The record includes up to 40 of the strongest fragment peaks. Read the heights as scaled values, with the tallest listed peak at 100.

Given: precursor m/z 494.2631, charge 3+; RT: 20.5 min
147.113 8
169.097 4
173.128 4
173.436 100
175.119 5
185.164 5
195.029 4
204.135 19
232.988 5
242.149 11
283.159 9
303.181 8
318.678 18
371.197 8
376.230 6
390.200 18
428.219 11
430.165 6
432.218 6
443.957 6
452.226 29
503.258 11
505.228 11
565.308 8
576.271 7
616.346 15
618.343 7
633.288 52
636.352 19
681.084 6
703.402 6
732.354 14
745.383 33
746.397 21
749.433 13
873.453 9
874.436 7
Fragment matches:
147.113 y1 +K
204.135 y2 +G
390.200 y4 +GE
505.228 y5 +N(deam)
576.271 y6 +A
633.288 y7 +G
732.354 y8 +V
452.226 b4
565.308 b5 +I
283.159 b5++
636.352 b6 +A
318.678 b6++
749.433 b7 +L
169.097 b2-NH3
618.343 b6-H2O
Assignment: KGEHIALVGAN(deam)GEGK (almost certain)
PTMs: deamidation on N11; Formula: C63H105N19O22; Precursor error: -0.5 ppm; Cleavages seen: 10 of 14; Taxon: Clostridioides difficile; Measured neutral mass: 1479.767 Da

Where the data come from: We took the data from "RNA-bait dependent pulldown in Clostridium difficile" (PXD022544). This sample is of Clostridioides difficile 630 origin. RNA-binding proteins of Clostridium difficile strain 630 were captured from cell lysate with biotinylated bait RNAs on streptavidin beads and identified by mass spectrometry. Experimental condition: strain: 630; material: cell lysate; extract: RNA-bait pull-down eluate (streptavidin beads). The peptides result from digestion with trypsin. Acquisition: HCD on Orbitrap Fusion.